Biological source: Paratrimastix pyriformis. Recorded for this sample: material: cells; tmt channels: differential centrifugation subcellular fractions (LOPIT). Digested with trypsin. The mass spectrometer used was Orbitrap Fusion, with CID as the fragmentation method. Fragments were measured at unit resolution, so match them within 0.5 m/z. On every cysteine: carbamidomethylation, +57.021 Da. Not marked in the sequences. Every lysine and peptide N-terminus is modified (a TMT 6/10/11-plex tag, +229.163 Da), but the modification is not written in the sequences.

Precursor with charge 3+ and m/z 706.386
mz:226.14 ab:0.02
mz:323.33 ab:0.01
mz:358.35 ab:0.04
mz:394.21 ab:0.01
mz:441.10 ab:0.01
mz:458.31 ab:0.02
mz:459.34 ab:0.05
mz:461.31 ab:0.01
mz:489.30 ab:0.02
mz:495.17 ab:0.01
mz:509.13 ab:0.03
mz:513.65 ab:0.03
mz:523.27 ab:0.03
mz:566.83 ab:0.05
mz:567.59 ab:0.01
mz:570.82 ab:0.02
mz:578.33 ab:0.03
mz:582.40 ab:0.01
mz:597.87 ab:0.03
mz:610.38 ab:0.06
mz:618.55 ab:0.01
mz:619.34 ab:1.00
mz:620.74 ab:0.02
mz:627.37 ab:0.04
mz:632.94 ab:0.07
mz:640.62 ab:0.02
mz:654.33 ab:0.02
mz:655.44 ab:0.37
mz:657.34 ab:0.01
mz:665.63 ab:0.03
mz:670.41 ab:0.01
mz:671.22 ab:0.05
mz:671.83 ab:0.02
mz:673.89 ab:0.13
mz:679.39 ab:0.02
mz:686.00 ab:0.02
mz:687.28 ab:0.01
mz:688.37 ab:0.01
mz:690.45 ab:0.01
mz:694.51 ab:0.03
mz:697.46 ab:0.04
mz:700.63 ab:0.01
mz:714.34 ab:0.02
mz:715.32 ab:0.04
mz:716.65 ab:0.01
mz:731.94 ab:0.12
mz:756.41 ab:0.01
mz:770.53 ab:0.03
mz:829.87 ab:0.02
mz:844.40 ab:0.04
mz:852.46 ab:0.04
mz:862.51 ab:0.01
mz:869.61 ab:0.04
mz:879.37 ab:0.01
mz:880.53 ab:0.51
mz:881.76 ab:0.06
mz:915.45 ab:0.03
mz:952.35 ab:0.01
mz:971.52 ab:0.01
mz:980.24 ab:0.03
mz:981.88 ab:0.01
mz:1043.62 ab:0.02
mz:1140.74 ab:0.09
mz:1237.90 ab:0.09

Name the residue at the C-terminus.
S, that is, serine.

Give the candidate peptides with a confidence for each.
QTPVPQPPQAEHKDS (near certain, 99%)

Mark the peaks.
b2 459.34 | y8++ 570.82 | y3 578.33 | y9-H2O++ 610.38 | y9++ 619.34 | b4 655.44 | y4-H2O 697.46 | y4 715.32 | y11++ 731.94 | b12++ 770.53 | y13++ 829.87 | y5 844.40 | b6 or y14++ 880.53 | y6 915.45 | y8 1140.74 | y9 1237.90

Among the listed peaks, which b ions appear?
b2, b4 and b12.